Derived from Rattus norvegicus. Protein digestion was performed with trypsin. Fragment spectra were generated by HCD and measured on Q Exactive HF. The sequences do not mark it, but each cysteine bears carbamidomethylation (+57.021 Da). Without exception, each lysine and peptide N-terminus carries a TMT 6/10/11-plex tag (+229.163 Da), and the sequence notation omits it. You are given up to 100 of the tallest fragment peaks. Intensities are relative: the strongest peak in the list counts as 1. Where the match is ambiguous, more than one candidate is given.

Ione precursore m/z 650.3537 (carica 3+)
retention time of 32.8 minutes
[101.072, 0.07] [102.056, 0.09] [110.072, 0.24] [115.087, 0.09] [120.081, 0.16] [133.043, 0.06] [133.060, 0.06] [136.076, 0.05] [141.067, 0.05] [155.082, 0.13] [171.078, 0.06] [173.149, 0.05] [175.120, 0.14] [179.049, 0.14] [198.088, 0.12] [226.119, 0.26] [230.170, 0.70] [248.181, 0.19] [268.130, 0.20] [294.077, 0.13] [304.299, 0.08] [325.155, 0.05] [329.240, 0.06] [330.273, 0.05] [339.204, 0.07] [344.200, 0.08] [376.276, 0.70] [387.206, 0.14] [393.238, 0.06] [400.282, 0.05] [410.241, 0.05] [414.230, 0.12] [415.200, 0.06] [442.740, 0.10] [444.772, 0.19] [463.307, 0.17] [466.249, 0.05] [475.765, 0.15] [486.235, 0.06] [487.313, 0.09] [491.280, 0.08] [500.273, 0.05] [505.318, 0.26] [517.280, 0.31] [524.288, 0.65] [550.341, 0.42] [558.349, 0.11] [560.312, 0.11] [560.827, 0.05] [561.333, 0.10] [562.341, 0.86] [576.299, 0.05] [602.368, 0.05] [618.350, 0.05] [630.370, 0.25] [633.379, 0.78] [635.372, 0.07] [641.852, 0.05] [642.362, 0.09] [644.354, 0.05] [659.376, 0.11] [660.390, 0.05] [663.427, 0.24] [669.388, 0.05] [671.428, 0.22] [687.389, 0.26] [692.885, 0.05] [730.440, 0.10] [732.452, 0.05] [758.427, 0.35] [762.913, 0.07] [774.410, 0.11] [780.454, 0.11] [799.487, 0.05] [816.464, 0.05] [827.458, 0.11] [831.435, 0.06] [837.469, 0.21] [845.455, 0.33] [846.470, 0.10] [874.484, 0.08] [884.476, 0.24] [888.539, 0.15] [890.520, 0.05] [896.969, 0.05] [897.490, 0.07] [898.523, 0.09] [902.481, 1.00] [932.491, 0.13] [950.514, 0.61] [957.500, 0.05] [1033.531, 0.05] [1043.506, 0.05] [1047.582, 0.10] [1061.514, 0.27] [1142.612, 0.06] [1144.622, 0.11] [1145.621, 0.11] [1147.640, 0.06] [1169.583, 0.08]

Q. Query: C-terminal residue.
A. K (lysine).

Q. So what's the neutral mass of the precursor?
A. 1948.039 Da; that is (m/z − 1.00728) times 3.

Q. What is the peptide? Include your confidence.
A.
#1 TGEIGASGPP[+15.9949]GFAGEK: 0.90

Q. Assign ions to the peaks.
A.
- immonium E, 102.056
- immonium F, 120.081
- GP internal, 155.082
- P[+15.9949]G internal, 171.078
- intact tag, 230.170
- GPP[+15.9949] internal, 268.130
- y1, 376.276
- PP[+15.9949]GF internal, 415.200
- y7++, 475.765
- PP[+15.9949]GFA internal, 486.235
- y2-H2O, 487.313
- y2, 505.318
- b3, 517.280
- y8++, 524.288
- y3, 562.341
- a4, 602.368
- b4, 630.370
- y4, 633.379
- p-H2O+++, 644.354
- b5-H2O, 669.388
- b5, 687.389
- b6, 758.427
- y5, 780.454
- b7-H2O, 827.458
- y6, 837.469
- b7, 845.455
- a8, 874.484
- b8-H2O, 884.476
- b8, 902.481
- y7-H2O, 932.491
- y7, 950.514
- y8, 1047.582
- b11, 1169.583

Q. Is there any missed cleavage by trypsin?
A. No.